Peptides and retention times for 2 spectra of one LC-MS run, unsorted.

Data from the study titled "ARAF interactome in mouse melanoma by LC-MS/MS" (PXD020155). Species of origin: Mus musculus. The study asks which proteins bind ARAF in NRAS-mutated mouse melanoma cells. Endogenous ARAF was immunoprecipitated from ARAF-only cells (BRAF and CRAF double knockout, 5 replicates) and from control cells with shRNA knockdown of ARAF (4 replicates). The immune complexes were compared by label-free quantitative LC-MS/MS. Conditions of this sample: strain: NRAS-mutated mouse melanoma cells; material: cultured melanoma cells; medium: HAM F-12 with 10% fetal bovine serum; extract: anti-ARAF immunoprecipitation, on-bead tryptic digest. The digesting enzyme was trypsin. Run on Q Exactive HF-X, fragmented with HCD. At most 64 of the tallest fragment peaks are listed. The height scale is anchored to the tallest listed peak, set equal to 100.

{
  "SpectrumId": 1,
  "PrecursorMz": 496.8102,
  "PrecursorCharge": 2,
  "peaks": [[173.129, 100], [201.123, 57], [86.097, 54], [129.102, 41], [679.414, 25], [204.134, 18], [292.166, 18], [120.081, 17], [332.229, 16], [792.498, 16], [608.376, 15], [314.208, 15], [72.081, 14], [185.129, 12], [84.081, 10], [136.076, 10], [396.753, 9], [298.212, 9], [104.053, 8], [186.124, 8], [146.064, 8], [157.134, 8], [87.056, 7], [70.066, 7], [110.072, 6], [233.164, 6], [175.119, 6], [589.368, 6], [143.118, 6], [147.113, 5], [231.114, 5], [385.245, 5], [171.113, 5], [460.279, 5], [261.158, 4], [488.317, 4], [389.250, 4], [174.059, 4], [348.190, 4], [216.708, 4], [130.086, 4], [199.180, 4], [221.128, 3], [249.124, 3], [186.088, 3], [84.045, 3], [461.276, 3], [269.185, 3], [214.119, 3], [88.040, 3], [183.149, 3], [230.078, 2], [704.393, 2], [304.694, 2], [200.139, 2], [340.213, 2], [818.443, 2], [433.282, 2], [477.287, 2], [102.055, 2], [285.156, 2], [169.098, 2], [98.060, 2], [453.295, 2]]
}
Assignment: SLLALYKGK (high)
Annotation:
84.081	imm K-NH3
86.097	imm L/I
129.102	y1-H2O
130.086	y1-NH3
136.076	imm Y
147.113	y1
157.134	LA-CO internal
173.129	a2
185.129	LA internal
186.124	y2-H2O
201.123	b2
204.134	y2
292.166	YK internal
298.212	LLA internal
304.694	y5++
314.208	b3
332.229	y3
340.213	y6++
348.190	ALY internal
385.245	b4
396.753	y7++
453.295	y8++
461.276	LALY internal
608.376	y5
679.414	y6
792.498	y7
Eluted at 58.4 min

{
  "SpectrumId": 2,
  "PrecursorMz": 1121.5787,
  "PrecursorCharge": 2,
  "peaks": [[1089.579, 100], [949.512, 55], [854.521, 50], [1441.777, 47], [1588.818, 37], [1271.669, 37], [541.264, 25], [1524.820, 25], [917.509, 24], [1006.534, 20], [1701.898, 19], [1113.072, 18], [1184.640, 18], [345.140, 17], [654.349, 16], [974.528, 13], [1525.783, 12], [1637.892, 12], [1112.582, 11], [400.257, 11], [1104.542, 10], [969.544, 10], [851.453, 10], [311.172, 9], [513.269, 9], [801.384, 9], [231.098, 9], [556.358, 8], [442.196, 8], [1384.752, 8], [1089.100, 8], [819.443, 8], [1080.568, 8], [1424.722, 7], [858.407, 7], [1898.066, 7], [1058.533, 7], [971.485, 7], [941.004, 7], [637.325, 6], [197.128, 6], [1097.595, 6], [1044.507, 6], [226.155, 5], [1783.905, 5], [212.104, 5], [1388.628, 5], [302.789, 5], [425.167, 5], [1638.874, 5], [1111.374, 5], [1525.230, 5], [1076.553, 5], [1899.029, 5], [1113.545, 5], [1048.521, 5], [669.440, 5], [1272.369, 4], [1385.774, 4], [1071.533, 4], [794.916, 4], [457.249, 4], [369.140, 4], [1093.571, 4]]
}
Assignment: TENPVIM[Oxidation]GLSSQN[Deamidated]GQLRGPVK (high)
Annotation:
197.128	PV internal
212.104	NP internal
231.098	b2
311.172	NPV internal
345.140	b3
400.257	y4
425.167	b4-NH3
442.196	b4
457.249	PVIM[Oxidation] internal
513.269	a5
541.264	b5
556.358	y5
637.325	b6-NH3
654.349	b6
669.440	y6
794.916	y15++
801.384	b7
851.453	y16++
854.521	y8
858.407	b8
917.509	y18-CH4SO++
941.004	y18-NH3++
949.512	y18++
969.544	y9
971.485	b9
1006.534	y19++
1048.521	b20++
1058.533	b10
1080.568	y10-NH3
1089.579	parent-CH4SO++
1097.595	y10
1112.582	parent-H2O++
1113.072	parent-NH3++
1184.640	y11
1271.669	y12
1384.752	y13
1388.628	b13
1441.777	y14
1524.820	y15-CH4SO
1588.818	y15
1637.892	y16-CH4SO
1701.898	y16
Eluted at 56.6 min